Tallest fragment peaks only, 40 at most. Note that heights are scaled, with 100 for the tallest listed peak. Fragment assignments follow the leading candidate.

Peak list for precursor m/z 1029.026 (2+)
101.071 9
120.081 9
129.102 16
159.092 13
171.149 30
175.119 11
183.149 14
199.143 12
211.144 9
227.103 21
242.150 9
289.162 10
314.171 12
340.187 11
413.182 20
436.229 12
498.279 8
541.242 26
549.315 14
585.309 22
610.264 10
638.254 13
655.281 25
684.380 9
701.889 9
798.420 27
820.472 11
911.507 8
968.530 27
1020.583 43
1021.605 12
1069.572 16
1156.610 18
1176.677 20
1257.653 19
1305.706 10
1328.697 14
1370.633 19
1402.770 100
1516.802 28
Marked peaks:
| m/z | ion |
|---|---|
| 175.119 | y1 |
| 289.162 | y3 |
| 436.229 | y4 |
| 549.315 | y5 |
| 820.472 | y8 |
| 1020.583 | y10 |
| 1176.677 | y12 |
| 1305.706 | y13 |
| 1402.770 | y14 |
| 701.889 | y14(2+) |
| 1516.802 | y15 |
| 227.103 | b2 |
| 413.182 | b3 |
| 541.242 | b4 |
| 655.281 | b5 |
| 638.254 | b5-NH3 |
| 101.071 | imm. Q |
| 120.081 | imm. F |
| 159.092 | imm. W |
Peptide call: PEWQNPEGVSLSAILFGGR
How sure: 99%
Alternatives: none close
Modifications: none; Chemical formula: C93H141N25O28; Calculated mass: 2056.0378 Da; Intensity explained: 56%; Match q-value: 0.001; From protein: Phosphoenolpyruvate carboxykinase [GTP] (pckG, B2URF0); Position in protein: 406-424; Taxon: Akkermansia muciniphila; Observed mass: 2056.037 Da

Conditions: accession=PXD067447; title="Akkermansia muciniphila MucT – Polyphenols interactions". Species sampled: Akkermansia muciniphila ATCC BAA-835. Experimental condition: strain: MucT (ATCC BAA-835); material: cells; medium: basal medium; treatment: vehicle control; time: 21 h. Proteins were proteolysed with trypsin. Instrument used: Orbitrap Exploris 480. Fragmentation used: HCD.